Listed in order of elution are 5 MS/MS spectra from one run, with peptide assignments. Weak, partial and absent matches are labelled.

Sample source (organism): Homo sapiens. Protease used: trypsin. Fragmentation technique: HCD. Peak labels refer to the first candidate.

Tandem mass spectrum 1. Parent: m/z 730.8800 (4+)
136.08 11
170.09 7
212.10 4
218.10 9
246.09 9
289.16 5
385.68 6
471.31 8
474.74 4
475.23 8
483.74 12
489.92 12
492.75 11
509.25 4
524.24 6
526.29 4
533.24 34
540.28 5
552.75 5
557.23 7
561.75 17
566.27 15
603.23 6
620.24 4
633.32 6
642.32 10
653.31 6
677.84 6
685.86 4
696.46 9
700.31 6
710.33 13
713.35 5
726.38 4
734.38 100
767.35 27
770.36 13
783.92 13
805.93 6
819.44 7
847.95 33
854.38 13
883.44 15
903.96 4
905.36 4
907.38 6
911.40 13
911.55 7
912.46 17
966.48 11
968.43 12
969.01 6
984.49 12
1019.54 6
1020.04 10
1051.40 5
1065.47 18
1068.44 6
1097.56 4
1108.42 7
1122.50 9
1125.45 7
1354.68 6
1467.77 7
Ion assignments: 385.68 b8^2 | 471.31 y4 | 483.74 b10-18^2 | 489.92 y13^3 | 492.75 b10^2 | 540.28 b11-18^2 | 557.23 int PSEQD | 633.32 b13-18^2 | 642.32 b13^2 | 677.84 b14^2 | 685.86 y12^2 | 696.46 y6 | 726.38 precursor-18^4 | 734.38 y13^2 | 770.36 b8 | 783.92 y14^2 | 819.44 y15^2 | 847.95 y16^2 | 883.44 b9 | 903.96 y17-17^2 | 911.55 y8 | 912.46 y17^2 | 966.48 b10-18 | 969.01 y18^2 | 984.49 b10 | 1019.54 y19^2 | 1020.04 y19^2 13C | 1097.56 b11 | 1354.68 b14 | 1467.77 y13
Best candidate: RAAENGNGLTLEGAVPSEQDSQPKPAKR, 90%
Neutral mass: 2919.491 Da

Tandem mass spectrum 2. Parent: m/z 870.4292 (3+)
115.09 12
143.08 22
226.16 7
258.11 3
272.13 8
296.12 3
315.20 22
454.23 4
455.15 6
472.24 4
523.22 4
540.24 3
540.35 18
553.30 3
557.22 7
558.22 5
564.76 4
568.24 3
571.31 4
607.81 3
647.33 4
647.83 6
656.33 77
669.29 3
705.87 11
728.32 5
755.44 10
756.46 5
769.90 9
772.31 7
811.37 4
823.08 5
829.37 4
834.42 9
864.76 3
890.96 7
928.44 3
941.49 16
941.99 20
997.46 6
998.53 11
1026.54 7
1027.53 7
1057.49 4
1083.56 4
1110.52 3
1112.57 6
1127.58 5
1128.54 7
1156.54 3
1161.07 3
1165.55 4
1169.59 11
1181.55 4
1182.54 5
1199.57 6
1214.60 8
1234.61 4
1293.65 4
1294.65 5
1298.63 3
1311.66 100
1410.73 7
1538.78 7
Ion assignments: 115.09 a2 | 143.08 b2 | 226.16 int PK | 258.11 int EQ | 272.13 b3 | 315.20 y3 | 540.35 y5 | 557.22 int PSEQD | 558.22 b6 | 607.81 y11^2 | 647.33 y12-18^2 | 647.83 y12-18^2 13C | 656.33 y12^2 | 705.87 y13^2 | 728.32 b8 | 755.44 y7 | 769.90 y15^2 | 823.08 y24^3 | 829.37 b9 | 834.42 y16^2 | 864.76 precursor-17^3 | 890.96 y17^2 | 941.49 y18^2 | 941.99 y18^2 13C | 998.53 y9 | 1026.54 y20^2 | 1083.56 y21^2 | 1127.58 y10 | 1161.07 y23-17^2 | 1169.59 y23^2 | 1181.55 b13-18 | 1182.54 b13-17 | 1199.57 b13 | 1214.60 y11 | 1293.65 y12-18 | 1294.65 y12-18 13C | 1298.63 b14 | 1311.66 y12 | 1410.73 y13 | 1538.78 y15
Best candidate: AAEN[Deamidated]GNGLTLEGAVPSEQDSQPKPAK, 60% / AAENGN[Deamidated]GLTLEGAVPSEQDSQPKPAK, 40%
Neutral mass: 2608.266 Da

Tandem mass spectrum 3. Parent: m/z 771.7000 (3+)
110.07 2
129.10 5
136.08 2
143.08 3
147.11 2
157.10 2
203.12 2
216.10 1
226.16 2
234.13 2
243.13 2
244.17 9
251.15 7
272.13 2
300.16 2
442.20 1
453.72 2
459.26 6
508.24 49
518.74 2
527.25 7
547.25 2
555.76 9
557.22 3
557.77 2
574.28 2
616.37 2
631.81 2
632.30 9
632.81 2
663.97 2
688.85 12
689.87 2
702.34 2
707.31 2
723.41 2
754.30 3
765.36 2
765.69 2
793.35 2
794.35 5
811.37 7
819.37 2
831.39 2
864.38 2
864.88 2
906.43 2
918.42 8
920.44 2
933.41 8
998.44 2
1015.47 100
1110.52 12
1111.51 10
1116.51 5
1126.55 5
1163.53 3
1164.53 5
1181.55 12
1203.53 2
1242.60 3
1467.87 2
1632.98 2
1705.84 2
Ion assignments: 129.10 y1-18 | 143.08 b2 | 147.11 y1 | 216.10 int SQ | 226.16 y2-18 | 243.13 int LE | 244.17 y2 | 272.13 b3 | 300.16 int LEG | 442.20 int PSEQ | 459.26 y4 | 508.24 y9^2 | 557.77 y10^2 | 574.28 y5 | 702.34 y6 | 765.69 precursor-18^3 | 811.37 b9-18 | 831.39 y7 | 918.42 y8 | 998.44 y9-17 | 1015.47 y9 | 1110.52 b12-18 | 1111.51 b12-17 | 1181.55 b13-18 | 1242.60 y12
Best candidate: AAENGN[Deamidated]GLTLEGAVPSEQDSQPK, 55% / AAEN[Deamidated]GNGLTLEGAVPSEQDSQPK, 45%
Neutral mass: 2312.078 Da

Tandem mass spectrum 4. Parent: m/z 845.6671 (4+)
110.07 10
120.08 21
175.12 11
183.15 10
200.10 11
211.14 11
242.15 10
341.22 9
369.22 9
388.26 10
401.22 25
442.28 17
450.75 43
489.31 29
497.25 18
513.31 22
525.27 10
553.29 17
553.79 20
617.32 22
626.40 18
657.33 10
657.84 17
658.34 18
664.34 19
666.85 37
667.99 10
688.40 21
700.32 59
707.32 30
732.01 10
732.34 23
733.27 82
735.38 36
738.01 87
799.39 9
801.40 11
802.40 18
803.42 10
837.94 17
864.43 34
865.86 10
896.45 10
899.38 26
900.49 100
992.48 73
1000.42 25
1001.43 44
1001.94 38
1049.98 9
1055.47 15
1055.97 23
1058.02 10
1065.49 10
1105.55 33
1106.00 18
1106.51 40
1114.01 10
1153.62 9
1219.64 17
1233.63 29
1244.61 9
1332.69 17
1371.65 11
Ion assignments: 120.08 immonium F | 200.10 b4-17^2 | 242.15 int QL | 341.22 int LQV | 388.26 y3 | 450.75 y8^2 | 489.31 y4 | 553.29 b10^2 | 553.79 b10^2 13C | 617.32 b11^2 | 657.84 b12-18^2 | 658.34 b12-17^2 | 664.34 b6 | 666.85 b12^2 | 688.40 y6 | 735.38 b7 | 803.42 y7 | 864.43 b8 | 900.49 y8 | 992.48 b9 | 1065.49 y19-17^2 | 1105.55 b10 | 1233.63 b11 | 1332.69 b12 | 1371.65 y12
Best candidate: ARTSFTAEQLQVMQAQFAQDNNPDAQTLQK, 90%
Neutral mass: 3378.639 Da

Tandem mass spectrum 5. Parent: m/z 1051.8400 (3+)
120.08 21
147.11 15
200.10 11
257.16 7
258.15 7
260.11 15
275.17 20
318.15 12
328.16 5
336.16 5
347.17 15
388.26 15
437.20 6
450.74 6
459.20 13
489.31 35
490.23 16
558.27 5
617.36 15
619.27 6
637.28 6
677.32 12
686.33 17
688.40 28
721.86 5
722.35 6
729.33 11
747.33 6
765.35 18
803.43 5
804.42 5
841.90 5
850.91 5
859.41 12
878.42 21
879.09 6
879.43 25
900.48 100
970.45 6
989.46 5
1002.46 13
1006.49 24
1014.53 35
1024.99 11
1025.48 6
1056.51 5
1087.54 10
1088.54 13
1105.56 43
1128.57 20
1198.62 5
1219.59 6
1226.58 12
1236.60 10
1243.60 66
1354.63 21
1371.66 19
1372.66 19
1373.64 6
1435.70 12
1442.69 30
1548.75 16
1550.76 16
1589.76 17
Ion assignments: 120.08 immonium F | 147.11 y1 | 200.10 int QA | 257.16 y2-18 | 258.15 y2-17 | 260.11 int MQ | 275.17 y2 | 318.15 b3-18 | 328.16 int QAQ | 336.16 b3 | 347.17 int AQF | 388.26 y3 | 437.20 b4 | 450.74 y8^2 | 459.20 int MQAQ | 489.31 y4 | 490.23 b5-18 | 617.36 y5 | 619.27 b6-18 | 637.28 b6 | 677.32 y12-18^2 | 686.33 y12^2 | 688.40 y6 | 721.86 y13^2 | 722.35 y13^2 13C | 747.33 b7-18 | 765.35 b7 | 803.43 y7 | 850.91 y15-17^2 | 859.41 y15^2 | 878.42 b8 | 879.43 b8 13C | 900.48 y8 | 989.46 b9-17 | 1006.49 b9 | 1014.53 y9 | 1087.54 b10-18 | 1088.54 b10-17 | 1105.56 b10 | 1128.57 y10 | 1219.59 b11-17 | 1226.58 y11-17 | 1236.60 b11 | 1243.60 y11 | 1354.63 y12-17 | 1371.66 y12 | 1372.66 y12 13C | 1435.70 b13 | 1442.69 y13 | 1589.76 y14
Best candidate: TSFTAEQLQVMQAQFAQDNNPDAQTLQK picked at isotope +1, 90%
Neutral mass: 3152.498 Da (M+1 peak)